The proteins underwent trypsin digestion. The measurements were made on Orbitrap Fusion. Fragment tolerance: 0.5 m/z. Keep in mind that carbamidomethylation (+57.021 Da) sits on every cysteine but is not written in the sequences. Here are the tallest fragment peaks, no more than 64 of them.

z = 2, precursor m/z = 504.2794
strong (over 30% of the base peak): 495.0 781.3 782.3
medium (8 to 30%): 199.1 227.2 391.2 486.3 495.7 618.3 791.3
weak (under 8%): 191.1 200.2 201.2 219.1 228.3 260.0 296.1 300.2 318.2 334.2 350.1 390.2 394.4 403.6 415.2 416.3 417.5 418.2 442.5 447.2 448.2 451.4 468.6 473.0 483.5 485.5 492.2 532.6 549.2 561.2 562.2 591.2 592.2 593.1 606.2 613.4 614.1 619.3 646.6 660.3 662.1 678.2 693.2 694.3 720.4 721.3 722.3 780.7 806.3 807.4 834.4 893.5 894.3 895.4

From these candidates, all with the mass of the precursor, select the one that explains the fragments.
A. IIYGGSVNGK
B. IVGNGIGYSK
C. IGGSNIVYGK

It's A: IIYGGSVNGK. The matched b and y ions number 12 for A, 2 for B and 6 for C.

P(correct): 99%
Annotation: 199.1 is a2; 227.2 is b2; 390.2 is b3; 391.2 is y8²⁺; 447.2 is b4; 486.3 is b5-H2O or y5-H2O; 495.0 is precursor-H2O²⁺; 561.2 is y6; 562.2 is y6 iso1; 591.2 is b6; 618.3 is y7; 619.3 is y7 iso1; 781.3 is y8; 782.3 is y8 iso1